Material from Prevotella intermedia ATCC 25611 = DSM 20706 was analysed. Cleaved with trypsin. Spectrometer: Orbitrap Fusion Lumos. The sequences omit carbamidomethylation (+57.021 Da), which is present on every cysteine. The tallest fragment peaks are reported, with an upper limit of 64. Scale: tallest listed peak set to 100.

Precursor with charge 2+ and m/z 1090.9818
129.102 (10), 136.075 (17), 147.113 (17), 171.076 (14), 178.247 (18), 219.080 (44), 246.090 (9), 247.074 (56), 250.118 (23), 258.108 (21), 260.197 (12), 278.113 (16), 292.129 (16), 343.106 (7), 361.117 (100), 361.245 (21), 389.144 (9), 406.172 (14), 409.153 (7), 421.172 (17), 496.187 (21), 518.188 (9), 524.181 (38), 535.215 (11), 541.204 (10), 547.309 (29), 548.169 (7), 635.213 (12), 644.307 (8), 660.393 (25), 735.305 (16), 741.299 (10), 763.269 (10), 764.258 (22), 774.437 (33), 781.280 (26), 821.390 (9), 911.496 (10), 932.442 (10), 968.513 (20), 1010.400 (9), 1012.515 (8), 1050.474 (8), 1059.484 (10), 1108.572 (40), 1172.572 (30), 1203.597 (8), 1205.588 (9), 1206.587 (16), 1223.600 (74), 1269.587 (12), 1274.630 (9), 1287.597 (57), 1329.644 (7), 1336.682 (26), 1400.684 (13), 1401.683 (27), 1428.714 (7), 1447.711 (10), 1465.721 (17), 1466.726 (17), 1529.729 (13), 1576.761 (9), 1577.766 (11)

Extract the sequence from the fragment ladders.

A precursor at m/z 1090.9818 with charge 2+ means a neutral mass of 2179.949 Da.

Reading from the C-terminal end, the y series starts at water plus a proton (19.018):
y1 147.113: +128.095 = K
y2 260.197: +113.084 = L/I
y3 361.245: +101.048 = T
y? 547.309: +186.064 = a gap, perhaps W, or A + D, or E + G
y? 660.393: +113.084 = L/I
y? 774.437: +114.044 = N
y? 911.496: +137.059 = H
y? 968.513: +57.017 = G
y? 1172.572: +204.059 = a gap, perhaps G + M(+15.99)
y? 1287.597: +115.025 = possibly D
y? 1400.684: +113.087 = L/I
y? 1529.729: +129.045 = E
Final y -> MH+: 651.23 = residues not identified by this step

b series, read from the N-terminus, starting from a proton (1.007):
b2 247.074: +246.067 = a gap, perhaps D + M
b3 361.117: +114.043 = N
b4 524.181: +163.064 = Y
b6 781.280: +257.099 = a gap, perhaps A + W, or C(+57.02) + P, or E + Q

Between the cleavages of b 524.181 and y 1529.729, by the precursor mass: 128.05 = Q

These steps get as far as {246.067}NYQEL{115.025}{204.059}GHNL{186.064}TLK, leaving the gaps open. Leu and Ile weigh the same, so both are written L.

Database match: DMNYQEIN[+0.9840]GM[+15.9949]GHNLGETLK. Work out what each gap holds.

DM weighs 246.067, for the gap of 246.067.
N[+0.9840] weighs 115.027, for the gap of 115.025.
GM[+15.9949] weighs 204.057, for the gap of 204.059.
GE weighs 186.064, for the gap of 186.064.
The whole peptide comes to 2179.951 Da, against 2179.949 measured.

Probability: 99%
Fragment matches:
ion	m/z
b(3)	361.117
y(12)-CH4SO	1223.600
y(12)	1287.597
b(2)	247.074
a(2)	219.080
y(11)-CH4SO	1108.572
b(4)	524.181
y(7)	774.437
y(11)	1172.572
y(5)	547.309
y(13)-CH4SO	1336.682
b(6)	781.280
y(6)	660.393
int. NY-CO	250.118
b(6)-NH3	764.258
int. QE	258.108
y(3)	361.245
a(4)	496.187
y(9)	968.513
y(14)-CH4SO 13C	1466.726
Imm-Y	136.075
int. YQE	421.172
y(1)	147.113
y(14)-CH4SO	1465.721
int. NY	278.113
int. YQ	292.129
int. NYQ	406.172
y(13)	1400.684
y(14)	1529.729
y(12)-H2O	1269.587
y(2)	260.197
b(5)-NH3	635.213
int. NYQE	535.215
y(1)-H2O	129.102
y(8)	911.496
b(6)-H2O	763.269
int. MN	246.090
y(12)(2+)	644.307
int. MNY	409.153
b(3)-H2O	343.106